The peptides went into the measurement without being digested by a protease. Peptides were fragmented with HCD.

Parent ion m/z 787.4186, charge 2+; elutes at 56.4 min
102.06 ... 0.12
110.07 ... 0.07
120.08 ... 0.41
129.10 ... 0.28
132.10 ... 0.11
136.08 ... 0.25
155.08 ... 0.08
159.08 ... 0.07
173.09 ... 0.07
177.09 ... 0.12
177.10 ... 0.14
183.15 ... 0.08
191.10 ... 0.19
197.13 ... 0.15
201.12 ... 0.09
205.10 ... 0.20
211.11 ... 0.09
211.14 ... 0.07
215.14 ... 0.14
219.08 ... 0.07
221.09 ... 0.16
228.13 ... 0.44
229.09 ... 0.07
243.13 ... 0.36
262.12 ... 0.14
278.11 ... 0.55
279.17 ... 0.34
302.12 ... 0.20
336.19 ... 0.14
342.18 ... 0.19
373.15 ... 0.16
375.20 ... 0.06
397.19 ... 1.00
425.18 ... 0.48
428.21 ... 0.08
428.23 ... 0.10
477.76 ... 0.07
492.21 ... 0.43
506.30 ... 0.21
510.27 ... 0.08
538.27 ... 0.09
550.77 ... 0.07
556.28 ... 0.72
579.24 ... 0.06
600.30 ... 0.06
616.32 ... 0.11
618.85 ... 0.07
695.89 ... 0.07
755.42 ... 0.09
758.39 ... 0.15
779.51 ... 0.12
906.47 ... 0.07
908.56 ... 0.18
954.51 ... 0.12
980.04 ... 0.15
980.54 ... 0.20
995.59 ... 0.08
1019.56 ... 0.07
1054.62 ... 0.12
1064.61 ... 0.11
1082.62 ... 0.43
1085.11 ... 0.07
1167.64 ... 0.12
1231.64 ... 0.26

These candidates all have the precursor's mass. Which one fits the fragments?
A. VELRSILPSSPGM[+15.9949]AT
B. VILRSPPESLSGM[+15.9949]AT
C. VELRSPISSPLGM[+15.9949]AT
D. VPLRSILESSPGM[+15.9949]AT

Best fit: D

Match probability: 99%
Peak annotations: y1-18 (102.06) | y2-18 (173.09) | y2 (191.10) | b2 (197.13) | y5-64 (428.21) | y5 (492.21) | y6 (579.24) | b12^2 (618.85) | parent-64^2 (755.42) | b7 (779.51) | b8 (908.56) | b9 (995.59) | a10 (1054.62) | b10-18 (1064.61) | b10 (1082.62)